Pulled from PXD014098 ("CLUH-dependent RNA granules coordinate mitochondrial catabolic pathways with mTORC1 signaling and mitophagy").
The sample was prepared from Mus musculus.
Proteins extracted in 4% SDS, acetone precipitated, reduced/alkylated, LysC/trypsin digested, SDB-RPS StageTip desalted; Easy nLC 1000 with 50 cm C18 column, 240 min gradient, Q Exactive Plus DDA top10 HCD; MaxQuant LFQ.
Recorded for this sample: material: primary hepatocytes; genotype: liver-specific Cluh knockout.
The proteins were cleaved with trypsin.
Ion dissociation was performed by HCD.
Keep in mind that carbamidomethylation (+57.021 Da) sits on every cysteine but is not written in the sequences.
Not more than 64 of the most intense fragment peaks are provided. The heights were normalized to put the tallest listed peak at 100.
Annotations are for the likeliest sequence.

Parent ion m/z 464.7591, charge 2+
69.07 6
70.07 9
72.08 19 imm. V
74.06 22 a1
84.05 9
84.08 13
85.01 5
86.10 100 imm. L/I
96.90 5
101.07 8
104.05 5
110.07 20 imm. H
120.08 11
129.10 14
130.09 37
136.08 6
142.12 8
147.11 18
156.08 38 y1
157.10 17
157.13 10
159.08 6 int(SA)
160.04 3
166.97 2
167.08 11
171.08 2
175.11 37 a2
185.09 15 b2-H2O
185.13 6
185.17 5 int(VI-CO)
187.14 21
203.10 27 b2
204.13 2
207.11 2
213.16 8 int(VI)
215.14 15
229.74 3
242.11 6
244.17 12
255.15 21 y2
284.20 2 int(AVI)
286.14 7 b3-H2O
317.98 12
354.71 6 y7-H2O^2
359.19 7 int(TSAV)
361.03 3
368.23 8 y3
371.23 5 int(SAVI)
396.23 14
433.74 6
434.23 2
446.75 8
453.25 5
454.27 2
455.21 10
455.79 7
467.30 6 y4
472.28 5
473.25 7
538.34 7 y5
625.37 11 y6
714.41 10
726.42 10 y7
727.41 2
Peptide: TTTSAVIVH
Estimated confidence: 99%
Next best: none
PTMs: none
Formula: C40H69N11O14
Calculated mass: 927.5025 Da
Precursor mass error: +1.2 ppm
Backbone bonds with an ion: 7 of 8
Measured neutral mass: 927.504 Da
Order not fixed by the main ion series: none